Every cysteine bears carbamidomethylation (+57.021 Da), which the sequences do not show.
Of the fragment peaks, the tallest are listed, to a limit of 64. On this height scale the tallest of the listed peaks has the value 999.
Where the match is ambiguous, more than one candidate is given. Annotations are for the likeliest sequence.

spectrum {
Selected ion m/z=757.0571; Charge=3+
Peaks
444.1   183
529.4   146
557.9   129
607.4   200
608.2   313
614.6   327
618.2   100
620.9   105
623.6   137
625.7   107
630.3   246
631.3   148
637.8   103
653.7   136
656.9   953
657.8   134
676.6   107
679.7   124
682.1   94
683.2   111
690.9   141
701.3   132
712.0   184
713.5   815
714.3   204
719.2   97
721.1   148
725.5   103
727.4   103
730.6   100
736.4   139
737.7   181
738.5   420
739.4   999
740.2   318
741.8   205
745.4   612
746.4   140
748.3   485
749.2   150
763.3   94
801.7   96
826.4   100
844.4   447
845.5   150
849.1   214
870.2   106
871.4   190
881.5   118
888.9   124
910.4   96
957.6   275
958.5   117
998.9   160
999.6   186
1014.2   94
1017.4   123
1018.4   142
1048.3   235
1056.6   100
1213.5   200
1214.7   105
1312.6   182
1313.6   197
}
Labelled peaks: 607.4 = b10^2 | 630.3 = y6 | 656.9 = b11^2 | 713.5 = b12^2 | 745.4 = y7 | 746.4 = y7 M+1 | 763.3 = b13^2 | 844.4 = y8 | 845.5 = y8 M+1 | 849.1 = b15^2 | 957.6 = y9 | 958.5 = y9 M+1 | 1017.4 = b8 | 1048.3 = b19^2 | 1056.6 = y10 | 1213.5 = b10 | 1214.7 = b10 M+1 | 1312.6 = b11
Proposed sequence: M[Oxidation]PTFFETFPVVLVDGEGIVR - 90%
Mods: oxidation on M1; Elemental formula: C106H161N23O30S; Monoisotopic mass: 2268.1500 Da; Explained intensity: 39%; Cleavages seen: 8 of 19; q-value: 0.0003; Observed mass: 2268.149 Da

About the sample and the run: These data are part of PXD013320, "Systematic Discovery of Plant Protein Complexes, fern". Sample organism: Ceratopteris richardii. Sample conditions: run type: fraction series; material: frond extract; extract: native extract, size exclusion chromatography. Proteolysis was carried out with trypsin. Note that the instrument was Orbitrap Fusion. Fragments were measured at unit resolution, so match them within 0.5 m/z.